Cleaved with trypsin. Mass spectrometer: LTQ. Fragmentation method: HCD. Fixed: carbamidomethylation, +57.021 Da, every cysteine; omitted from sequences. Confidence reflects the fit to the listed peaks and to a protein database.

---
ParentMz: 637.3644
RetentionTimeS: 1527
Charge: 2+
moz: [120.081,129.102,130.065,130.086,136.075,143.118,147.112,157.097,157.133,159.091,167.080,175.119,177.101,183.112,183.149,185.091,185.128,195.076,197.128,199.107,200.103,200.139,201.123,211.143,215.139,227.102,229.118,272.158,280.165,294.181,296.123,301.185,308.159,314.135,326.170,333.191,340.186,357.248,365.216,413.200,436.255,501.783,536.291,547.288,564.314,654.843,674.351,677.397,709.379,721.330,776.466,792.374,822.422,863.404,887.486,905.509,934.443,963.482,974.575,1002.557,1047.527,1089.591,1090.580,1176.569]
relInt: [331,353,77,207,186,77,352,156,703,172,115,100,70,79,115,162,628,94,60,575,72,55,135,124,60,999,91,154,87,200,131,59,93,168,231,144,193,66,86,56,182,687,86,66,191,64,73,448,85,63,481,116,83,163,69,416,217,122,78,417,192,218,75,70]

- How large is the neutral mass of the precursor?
  1272.714 Da. Working: subtract the proton mass 1.00728 from the m/z, then multiply by 2.

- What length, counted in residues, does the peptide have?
  12 residues in total.

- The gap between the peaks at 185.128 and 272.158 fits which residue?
  The separation is 87.030, consistent with serine (S) at residue mass 87.032.

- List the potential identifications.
  ALSPEVLQAAFK
Estimated confidence: 0.90
Not ruled out: none in contention

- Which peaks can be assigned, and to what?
  120.081: immonium F, 129.102: y1-18, 130.086: y1-17, 147.112: y1, 157.097: int SP-28, 157.133: a2, 167.080: int SP-18, 183.112: int LS-18, 185.091: int SP, 185.128: b2, 199.107: int PE-28, 200.103: int QA, 201.123: int LS, 227.102: int PE, 229.118: int EV, 272.158: b3, 294.181: y2, 296.123: int SPE-18, 308.159: int PEV-18, 314.135: int SPE, 326.170: int PEV, 365.216: y3, 413.200: int SPEV, 436.255: y4, 501.783: y9^2, 536.291: y10-18^2, 547.288: y5-17, 564.314: y5, 677.397: y6, 776.466: y7, 905.509: y8, 1002.557: y9, 1089.591: y10

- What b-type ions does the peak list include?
  b2 and b3.

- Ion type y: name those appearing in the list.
  y1, y2, y3, y4, y5, y6, y7, y8, y9 and y10.